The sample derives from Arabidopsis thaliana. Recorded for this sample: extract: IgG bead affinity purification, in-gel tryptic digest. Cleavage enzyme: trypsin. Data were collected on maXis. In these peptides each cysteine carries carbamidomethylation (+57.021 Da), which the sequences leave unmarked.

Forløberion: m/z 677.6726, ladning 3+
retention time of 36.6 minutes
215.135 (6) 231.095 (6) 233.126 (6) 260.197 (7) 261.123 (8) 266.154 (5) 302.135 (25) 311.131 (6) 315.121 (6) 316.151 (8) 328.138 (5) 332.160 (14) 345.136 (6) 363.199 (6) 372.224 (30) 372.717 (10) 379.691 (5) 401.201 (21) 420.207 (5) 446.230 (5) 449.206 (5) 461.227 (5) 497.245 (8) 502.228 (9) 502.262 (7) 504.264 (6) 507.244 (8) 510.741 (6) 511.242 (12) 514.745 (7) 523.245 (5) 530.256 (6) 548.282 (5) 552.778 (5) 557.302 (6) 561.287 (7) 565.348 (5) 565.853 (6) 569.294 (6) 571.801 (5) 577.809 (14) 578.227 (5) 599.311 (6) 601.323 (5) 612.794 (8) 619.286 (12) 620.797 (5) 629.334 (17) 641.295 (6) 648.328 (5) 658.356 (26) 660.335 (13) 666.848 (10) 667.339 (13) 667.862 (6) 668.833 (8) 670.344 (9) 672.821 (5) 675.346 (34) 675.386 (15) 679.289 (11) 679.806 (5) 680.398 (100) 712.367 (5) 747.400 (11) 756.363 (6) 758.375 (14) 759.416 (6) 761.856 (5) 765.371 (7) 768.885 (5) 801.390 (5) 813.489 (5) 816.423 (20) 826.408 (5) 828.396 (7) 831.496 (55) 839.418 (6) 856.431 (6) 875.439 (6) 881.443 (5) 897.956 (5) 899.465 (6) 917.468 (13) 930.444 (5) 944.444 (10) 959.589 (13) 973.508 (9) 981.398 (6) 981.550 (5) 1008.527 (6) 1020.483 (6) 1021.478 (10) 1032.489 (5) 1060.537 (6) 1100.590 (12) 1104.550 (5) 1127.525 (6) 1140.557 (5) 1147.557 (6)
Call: AVPYAPTVEADTGTGTQPAGK
Reliability: fairly confident, 90%
Modified residues: none
Elemental formula: C88H139N23O32
Calculated mass: 2029.9956 Da
Share of listed intensity explained: 13%
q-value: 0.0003
Precursor neutral mass: 2029.996 Da
Residues whose order the peaks leave open: A1-A5, T7-A10, G13-T14, T16-Q17, P18-K21
Annotation: 372.224 (y4), 502.262 (b5), 599.311 (b6), 601.323 (y6), 658.356 (y7), 756.363 (y16-H2O 2+), 765.371 (y16 2+), 816.423 (y9), 899.465 (y10-H2O), 917.468 (y10), 1032.489 (y11)